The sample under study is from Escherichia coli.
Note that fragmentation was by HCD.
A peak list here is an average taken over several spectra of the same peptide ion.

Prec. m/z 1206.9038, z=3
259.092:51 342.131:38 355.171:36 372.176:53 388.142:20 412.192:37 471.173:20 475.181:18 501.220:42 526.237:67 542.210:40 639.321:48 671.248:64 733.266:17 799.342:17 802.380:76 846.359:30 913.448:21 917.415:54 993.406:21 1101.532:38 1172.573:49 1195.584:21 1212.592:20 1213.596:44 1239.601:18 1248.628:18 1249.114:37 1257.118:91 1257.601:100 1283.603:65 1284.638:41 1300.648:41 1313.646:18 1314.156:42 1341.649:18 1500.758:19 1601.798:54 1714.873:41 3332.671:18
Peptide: LEEEFDTEIPDEEAEKITTVQAAIDYINGHQA
Reliability: very high
Theoretical neutral mass: 3617.6897 Da | Share of listed intensity explained: 80% | Bond coverage: 16 of 31 | Organism: Escherichia coli
Fragment assignments: y3 355.171 | y4 412.192 | y5 526.237 | y6 639.321 | y7 802.380 | y8 917.415 | y10 1101.532 | y11 1172.573 | y12 1300.648 | y14 1500.758 | y15 1601.798 | y16 1714.873 | y23^2 1257.118 | y24^2 1313.646 | b3 372.176 | b4 501.220 | b8 993.406 | y12-NH3 1283.603 | b7-H2O 846.359 | internal-EE 259.092 | internal-PDE 342.131 | internal-EEE 388.142 | internal-PDEE 471.173 | internal-PDEEA 542.210 | internal-PDEEAE 671.248 | y23^2 M+1 1257.601 | y24^2 M+1 1314.156